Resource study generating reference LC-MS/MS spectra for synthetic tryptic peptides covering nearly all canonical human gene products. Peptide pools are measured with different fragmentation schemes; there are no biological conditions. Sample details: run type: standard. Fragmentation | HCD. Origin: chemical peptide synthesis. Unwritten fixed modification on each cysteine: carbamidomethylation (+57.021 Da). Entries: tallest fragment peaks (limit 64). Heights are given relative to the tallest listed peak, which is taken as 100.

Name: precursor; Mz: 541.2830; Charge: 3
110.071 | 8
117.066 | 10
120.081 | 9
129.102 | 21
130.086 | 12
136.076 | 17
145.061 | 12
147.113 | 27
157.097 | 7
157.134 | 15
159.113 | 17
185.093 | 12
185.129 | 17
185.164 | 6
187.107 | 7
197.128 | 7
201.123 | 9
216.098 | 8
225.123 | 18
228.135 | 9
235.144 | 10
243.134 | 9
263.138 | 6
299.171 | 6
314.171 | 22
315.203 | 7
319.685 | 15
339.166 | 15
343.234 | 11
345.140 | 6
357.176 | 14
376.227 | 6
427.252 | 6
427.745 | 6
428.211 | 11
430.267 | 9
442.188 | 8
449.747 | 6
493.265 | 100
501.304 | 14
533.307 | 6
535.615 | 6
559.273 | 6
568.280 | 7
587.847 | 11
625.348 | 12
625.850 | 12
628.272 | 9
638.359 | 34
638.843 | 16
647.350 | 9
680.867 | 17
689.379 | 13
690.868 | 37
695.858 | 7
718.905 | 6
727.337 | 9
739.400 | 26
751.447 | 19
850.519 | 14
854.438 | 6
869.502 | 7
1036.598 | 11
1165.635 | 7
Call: GSPSQEWVIHASPVK
P(correct): 0.99
Modifications: none
Calculated mass: 1620.8260 Da
Error: +0.7 ppm
Intensity explained: 53%
Cleavages seen: 12 of 14
Measured neutral mass: 1620.827 Da
Fragment annotation:
y1 147.113
y3 343.234
y4 430.267
y5 501.304
y6 638.359
y6++ 319.685
y7 751.447
y7++ 376.227
y8 850.519
y9 1036.598
y10 1165.635
y11++ 647.350
y12++ 690.868
y13++ 739.400
y13+++ 493.265
b2 145.061
y1-H2O 129.102
y1-NH3 130.086
y11-NH3++ 638.843
a2 117.066
prec-NH3+++ 535.615
int. SQE 345.140
int. PSQEW 628.272
int. PSQEWV 727.337
H immonium 110.071